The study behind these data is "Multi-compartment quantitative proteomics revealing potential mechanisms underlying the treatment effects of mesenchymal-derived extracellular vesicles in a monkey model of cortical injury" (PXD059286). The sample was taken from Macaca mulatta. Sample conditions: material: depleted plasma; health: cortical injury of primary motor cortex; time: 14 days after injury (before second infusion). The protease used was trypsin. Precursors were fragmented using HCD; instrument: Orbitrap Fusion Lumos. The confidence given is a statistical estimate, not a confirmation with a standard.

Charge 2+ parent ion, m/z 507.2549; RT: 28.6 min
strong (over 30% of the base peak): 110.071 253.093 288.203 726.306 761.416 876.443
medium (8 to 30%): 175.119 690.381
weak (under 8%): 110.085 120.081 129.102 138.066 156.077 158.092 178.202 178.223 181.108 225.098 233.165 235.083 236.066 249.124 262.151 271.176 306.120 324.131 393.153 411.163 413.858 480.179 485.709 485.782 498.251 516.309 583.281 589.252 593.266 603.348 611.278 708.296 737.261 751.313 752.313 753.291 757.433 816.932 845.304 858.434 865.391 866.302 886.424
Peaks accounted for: 175.119 y(1); 288.203 y(2); 603.348 y(5); 690.381 y(6); 761.416 y(7); 876.443 y(8); 253.093 b(2); 324.131 b(3); 411.163 b(4); 611.278 b(6); 726.306 b(7); 158.092 y(1)-NH3; 271.176 y(2)-NH3; 858.434 y(8)-H2O; 235.083 b(2)-H2O; 306.120 b(3)-H2O; 393.153 b(4)-H2O; 593.266 b(6)-H2O; 708.296 b(7)-H2O; 225.098 a(2); 583.281 a(6); 498.251 prec-H2O 2+; 110.071 immonium H
Interpretation: HDASSLDIR, probability 99%
Calculated mass: 1012.4938 Da
Error: +1.5 ppm
Bonds covered: 7 of 8
Precursor neutral mass: 1012.495 Da
Residues whose order the peaks leave open: S5-L6